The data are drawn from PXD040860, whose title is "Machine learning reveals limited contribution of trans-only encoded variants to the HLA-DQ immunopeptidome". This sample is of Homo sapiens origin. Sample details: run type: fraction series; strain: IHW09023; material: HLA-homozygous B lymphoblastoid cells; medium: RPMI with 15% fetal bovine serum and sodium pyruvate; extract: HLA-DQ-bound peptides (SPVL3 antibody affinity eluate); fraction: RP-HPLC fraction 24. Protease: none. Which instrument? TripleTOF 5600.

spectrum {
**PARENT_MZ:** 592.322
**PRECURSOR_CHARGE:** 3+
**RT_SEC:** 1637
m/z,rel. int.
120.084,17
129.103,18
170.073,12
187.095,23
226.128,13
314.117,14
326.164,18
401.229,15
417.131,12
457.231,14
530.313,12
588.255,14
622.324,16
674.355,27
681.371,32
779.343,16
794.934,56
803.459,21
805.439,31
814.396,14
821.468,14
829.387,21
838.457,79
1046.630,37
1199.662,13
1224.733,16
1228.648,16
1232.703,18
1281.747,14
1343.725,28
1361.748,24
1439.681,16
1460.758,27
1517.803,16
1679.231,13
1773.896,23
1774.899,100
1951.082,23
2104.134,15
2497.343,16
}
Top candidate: VSQVEADLKMLRTAVD [0.99]
Modifications: none | Molecular formula: C75H131N21O26S | Theoretical neutral mass: 1773.9295 Da | Cleavages seen: 7 of 15 | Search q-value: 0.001 | Species: Homo sapiens | Observed mass: 1773.944 Da
Assignments: 805.44 [y7] | 1046.63 [y9] | 1232.70 [y11] | 1361.75 [y12] | 681.37 [y12 2+] | 794.93 [y14 2+] | 838.46 [y15 2+] | 821.47 [b15 2+] | 1343.73 [y12-H2O]